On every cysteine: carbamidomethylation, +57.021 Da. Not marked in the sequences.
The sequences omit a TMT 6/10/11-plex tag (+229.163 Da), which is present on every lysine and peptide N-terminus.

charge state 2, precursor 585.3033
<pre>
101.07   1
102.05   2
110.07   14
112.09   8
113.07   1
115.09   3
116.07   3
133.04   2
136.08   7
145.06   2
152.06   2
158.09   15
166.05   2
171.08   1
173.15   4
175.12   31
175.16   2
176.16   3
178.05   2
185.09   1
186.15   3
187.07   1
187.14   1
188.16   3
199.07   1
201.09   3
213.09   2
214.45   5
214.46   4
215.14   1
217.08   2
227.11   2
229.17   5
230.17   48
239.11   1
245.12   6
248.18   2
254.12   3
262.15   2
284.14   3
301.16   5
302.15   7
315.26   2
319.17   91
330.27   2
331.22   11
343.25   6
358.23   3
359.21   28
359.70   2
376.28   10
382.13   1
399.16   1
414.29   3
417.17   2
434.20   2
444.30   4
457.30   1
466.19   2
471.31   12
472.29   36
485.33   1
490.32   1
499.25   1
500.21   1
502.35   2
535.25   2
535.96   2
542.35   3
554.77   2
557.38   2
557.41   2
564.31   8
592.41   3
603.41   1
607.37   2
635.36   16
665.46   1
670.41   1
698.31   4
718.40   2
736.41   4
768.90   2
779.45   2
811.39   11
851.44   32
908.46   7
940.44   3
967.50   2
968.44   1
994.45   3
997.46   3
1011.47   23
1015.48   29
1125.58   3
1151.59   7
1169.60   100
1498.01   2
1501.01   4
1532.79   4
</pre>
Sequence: ELYTDGSR (near certain, 99%)
Modified residues: only the fixed ones
Formula: C47[13C]4H81N12[15N]O18
Mass error: -0.6 ppm
Backbone bonds with an ion: 7 of 7
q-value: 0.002
Measured neutral mass: 1168.592 Da
Peaks accounted for:
| m/z | ion |
|---|---|
| 102.05 | E immonium |
| 112.09 | R-NH3 immonium |
| 136.08 | Y immonium |
| 145.06 | int GS |
| 158.09 | y1-NH3 |
| 175.12 | y1 |
| 199.07 | int TD-H2O |
| 217.08 | int TD |
| 230.17 | cleaved tag |
| 245.12 | y2-NH3 |
| 262.15 | y2 |
| 301.16 | y3-H2O |
| 302.15 | y3-NH3 |
| 319.17 | y3 |
| 331.22 | a1 |
| 359.21 | b1 |
| 417.17 | y4-NH3 |
| 434.20 | y4 |
| 444.30 | a2 |
| 472.29 | b2 |
| 535.25 | y5 |
| 607.37 | a3 |
| 635.36 | b3 |
| 698.31 | y6 |
| 718.40 | b4-H2O |
| 736.41 | b4 |
| 811.39 | y7 |
| 851.44 | b5 |
| 908.46 | b6 |
| 1169.60 | parent |

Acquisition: The sample derives from Homo sapiens. Sample conditions: material: esophageal biopsy; multiplexed: Barrett's esophagus, paired adjacent normal and non-Barrett's control biopsies. The protease used was trypsin. Measurements were performed with Q Exactive HF-X as the instrument. Fragments with a clear isotope pattern were recalculated as singly charged ions.